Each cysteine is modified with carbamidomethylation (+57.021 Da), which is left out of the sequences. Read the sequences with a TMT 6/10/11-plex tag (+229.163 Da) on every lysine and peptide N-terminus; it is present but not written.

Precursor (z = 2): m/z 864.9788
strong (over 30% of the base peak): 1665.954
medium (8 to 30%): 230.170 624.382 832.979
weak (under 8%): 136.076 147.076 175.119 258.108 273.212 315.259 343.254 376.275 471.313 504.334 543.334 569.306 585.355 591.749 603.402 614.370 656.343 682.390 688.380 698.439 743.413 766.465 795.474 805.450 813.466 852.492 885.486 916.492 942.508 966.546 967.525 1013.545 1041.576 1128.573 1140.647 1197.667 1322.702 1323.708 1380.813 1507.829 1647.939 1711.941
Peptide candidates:
#1 IQNIDIDVGPIM[Oxidation]R (confidence 99%)
PTMs: oxidation on M12
Chemical formula: C72[13C]4H130N19[15N]O23S
Mass error: -0.7 ppm
Explained intensity: 34%
Bonds covered: 9 of 12
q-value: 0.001
Fragment annotation: 832.979 p-CH4SO^2, 230.170 intact tag, 624.382 y6-CH4SO, 1041.576 b7, 813.466 b5, 343.254 b1, 688.380 y6, 315.259 a1, 852.492 y8-CH4SO, 175.119 y1, 471.313 b2, 585.355 b3, 698.439 b4, 916.492 y8, 1140.647 b8, 1197.667 b9, 1322.702 y12-CH4SO, 967.525 y9-CH4SO

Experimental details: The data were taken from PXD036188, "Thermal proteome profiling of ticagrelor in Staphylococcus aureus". The sample was sourced from Staphylococcus aureus. Conditions of this sample: tmt mix: ticagrelor doses and temperatures (2D thermal proteome profiling). Proteins were proteolysed with trypsin. The mass spectrometer used for acquisition was Q Exactive.